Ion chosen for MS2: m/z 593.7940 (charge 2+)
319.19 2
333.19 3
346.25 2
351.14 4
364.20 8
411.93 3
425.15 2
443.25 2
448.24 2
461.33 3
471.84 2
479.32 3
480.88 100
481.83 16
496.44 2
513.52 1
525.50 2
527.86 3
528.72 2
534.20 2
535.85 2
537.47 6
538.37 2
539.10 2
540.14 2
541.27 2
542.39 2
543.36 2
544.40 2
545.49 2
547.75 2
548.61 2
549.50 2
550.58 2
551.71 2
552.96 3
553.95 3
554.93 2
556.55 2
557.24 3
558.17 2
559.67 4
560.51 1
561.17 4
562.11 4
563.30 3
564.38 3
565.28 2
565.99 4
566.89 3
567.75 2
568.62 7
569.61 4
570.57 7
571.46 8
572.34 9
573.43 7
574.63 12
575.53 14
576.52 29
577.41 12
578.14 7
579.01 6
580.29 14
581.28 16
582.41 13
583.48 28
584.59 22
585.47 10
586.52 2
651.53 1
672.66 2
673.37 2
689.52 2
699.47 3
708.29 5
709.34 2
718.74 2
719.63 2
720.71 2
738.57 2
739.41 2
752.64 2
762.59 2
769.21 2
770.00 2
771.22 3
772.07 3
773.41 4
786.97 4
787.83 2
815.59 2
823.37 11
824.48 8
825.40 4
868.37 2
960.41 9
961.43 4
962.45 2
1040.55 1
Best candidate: LIHDMEETAK
ID confidence: confident
Other possibilities: none found
Matched intensity: 27%; Bonds covered: 5 of 9; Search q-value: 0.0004; Source protein: Phage protein (WA04_12005, A0A837KVQ7); Species: Streptococcus agalactiae; Precursor neutral mass: 1185.573 Da
Ion assignments: b3 (364.20), y4 (448.24), b4-H2O (461.33), b4 (479.32), y8(2+) (480.88), y6 (708.29), y6 M+1 (709.34), b6 (739.41), y7 (823.37), b7 (868.37), y8 (960.41), y8 M+1 (961.43)

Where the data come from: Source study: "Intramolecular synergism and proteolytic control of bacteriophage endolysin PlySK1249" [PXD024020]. Organisms in this study: Streptococcus agalactiae FSL S3-026 and Streptococcus dysgalactiae subsp. equisimilis SK1249. Proteins were digested with trypsin. Fragment masses are of low resolution, good to about 0.5 m/z.